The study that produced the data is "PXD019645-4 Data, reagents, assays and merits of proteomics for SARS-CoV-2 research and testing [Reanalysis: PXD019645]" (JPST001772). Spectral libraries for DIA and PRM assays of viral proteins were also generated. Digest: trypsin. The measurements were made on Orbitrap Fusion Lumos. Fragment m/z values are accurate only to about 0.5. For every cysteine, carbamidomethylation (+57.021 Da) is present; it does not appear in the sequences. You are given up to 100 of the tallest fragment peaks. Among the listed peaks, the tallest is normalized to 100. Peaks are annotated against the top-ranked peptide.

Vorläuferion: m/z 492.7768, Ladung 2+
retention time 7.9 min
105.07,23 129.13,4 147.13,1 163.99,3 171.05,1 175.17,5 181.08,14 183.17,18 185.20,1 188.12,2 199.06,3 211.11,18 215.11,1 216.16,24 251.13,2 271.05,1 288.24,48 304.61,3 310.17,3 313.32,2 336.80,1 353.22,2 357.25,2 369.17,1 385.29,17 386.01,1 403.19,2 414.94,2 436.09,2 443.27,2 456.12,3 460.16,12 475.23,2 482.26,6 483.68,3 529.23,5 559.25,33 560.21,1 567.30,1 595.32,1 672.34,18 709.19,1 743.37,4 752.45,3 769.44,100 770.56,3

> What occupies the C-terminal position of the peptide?
The residue is arginine (R).

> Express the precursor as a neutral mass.
983.539 Da; that is (m/z − 1.00728) times 2.

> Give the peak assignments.
y1 +R: 175.17
y2 +L: 288.24
y4 +GD: 460.16
y5 +V: 559.25
y6 +L: 672.34
y7 +P: 769.44
b2 +SQ: 216.16
y7-17: 752.45
b2-17: 199.06
a2: 188.12
y7(2+) or y3-18: 385.29
precursor-18(2+): 483.68
y5 13C: 560.21
y7 13C: 770.56

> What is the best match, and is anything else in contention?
{"SQPLVGDLR": "99%"}

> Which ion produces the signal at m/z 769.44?
mz=769.44; ion=y7; description=the last 7 residues (PLVGDLR), charge 1+

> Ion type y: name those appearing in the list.
y1, y2, y4, y5, y6 and y7.